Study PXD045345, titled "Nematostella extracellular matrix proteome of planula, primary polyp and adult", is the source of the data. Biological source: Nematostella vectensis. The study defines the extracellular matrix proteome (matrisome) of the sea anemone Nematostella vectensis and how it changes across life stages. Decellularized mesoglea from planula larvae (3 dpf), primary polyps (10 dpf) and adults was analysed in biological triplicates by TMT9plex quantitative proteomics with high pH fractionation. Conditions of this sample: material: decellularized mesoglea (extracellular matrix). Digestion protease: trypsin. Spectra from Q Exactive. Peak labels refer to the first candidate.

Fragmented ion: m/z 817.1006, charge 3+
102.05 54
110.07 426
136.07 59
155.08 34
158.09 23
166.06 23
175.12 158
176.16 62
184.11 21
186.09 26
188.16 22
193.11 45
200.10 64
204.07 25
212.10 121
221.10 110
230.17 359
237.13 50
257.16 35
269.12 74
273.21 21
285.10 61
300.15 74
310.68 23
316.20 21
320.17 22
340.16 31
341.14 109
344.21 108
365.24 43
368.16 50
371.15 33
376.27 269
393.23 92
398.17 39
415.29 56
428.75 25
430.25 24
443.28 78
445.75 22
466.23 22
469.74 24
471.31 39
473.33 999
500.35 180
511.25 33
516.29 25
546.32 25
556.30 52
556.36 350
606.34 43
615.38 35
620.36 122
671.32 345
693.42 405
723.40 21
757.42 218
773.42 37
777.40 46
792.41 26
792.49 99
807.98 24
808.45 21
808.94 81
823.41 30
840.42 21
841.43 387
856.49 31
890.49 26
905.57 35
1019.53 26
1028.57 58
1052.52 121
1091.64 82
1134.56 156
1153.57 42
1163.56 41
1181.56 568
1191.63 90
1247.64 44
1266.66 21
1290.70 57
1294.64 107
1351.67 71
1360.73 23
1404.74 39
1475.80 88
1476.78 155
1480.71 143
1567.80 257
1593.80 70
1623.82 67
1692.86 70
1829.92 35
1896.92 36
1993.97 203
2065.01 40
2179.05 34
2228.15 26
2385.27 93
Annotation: [(473.33, "y2"), (1181.56, "b8"), (110.07, "immonium H"), (693.42, "y4-CH4SO"), (841.43, "b5"), (230.17, "cleaved tag"), (556.36, "y3-CH4SO"), (671.32, "b3"), (376.27, "y1"), (757.42, "y4"), (1480.71, "b11"), (620.36, "y3"), (1052.52, "b7"), (212.10, "internal PN"), (341.14, "internal PNE"), (1294.64, "b9"), (792.49, "y5-CH4SO"), (393.23, "b1"), (1091.64, "y8-CH4SO"), (300.15, "internal EIG"), (269.12, "internal GPN"), (1351.67, "b10"), (1593.80, "b12"), (1692.86, "b13"), (285.10, "internal HM[Oxidation]"), (136.07, "immonium Y"), (102.05, "immonium E"), (556.30, "b2"), (237.13, "internal VH"), (365.24, "a1"), (1153.57, "a8"), (1163.56, "b8-H2O"), (398.17, "internal GPNE"), (905.57, "y6-CH4SO"), (1829.92, "b14"), (155.08, "internal GP"), (511.25, "internal PNEIG"), (856.49, "y5"), (823.41, "b5-H2O"), (428.75, "y5^2+"), (310.68, "y3^2+"), (184.11, "internal PN-CO")]
Ranking:
1) [TMT6plex]-YYDLGPNEIGELVHM[Oxidation]PK[TMT6plex] (prob. 99%)
Calculated mass: 2448.2765 Da; Share of listed intensity explained: 66%; Bonds covered: 14 of 16; Protein: U5 small nuclear ribonucleoprotein 200 kDa helicase (NEMVEDRAFT_v1g158557, A7RH22); Organism: Nematostella vectensis; Order taken from the database: L4-G5, P6-N7